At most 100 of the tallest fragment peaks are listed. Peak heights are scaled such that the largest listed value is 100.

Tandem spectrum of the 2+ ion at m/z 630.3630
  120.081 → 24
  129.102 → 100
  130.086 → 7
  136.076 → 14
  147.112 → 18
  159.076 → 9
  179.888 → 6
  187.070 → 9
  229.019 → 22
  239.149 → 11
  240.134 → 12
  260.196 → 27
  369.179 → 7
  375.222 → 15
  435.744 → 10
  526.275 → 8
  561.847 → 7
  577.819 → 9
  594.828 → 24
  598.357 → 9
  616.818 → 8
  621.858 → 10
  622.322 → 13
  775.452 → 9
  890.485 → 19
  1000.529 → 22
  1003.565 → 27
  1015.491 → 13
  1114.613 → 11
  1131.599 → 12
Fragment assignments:
147.112: y1
260.196: y2
375.222: y3
775.452: y7
890.485: y8
1003.565: y9
598.357: b5
1000.529: b9
129.102: y1-18
130.086: y1-17
239.149: b2-18
240.134: b2-17
Likeliest peptide: KQIDLSTVDLK (0.98)
PTMs: none
Formula: C55H98N14O19
Theoretical neutral mass: 1258.7133 Da
Precursor error: -1.4 ppm
Explained intensity: 56%
Bonds covered: 7 of 10
Protein: Mesencephalic astrocyte-derived neurotrophic factor (MANF, P55145)
Position in protein: 123-133
Order not fixed by the main ion series: K1-Q2, S6-V8

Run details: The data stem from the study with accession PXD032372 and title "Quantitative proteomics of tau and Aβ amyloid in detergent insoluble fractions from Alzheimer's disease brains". Organism: Homo sapiens. The sample: material: frontal cortex; clinical group: Alzheimer's disease. Peptides were generated by digestion with Lys-N. Fragmentation was carried out by HCD, with Orbitrap Eclipse as the instrument.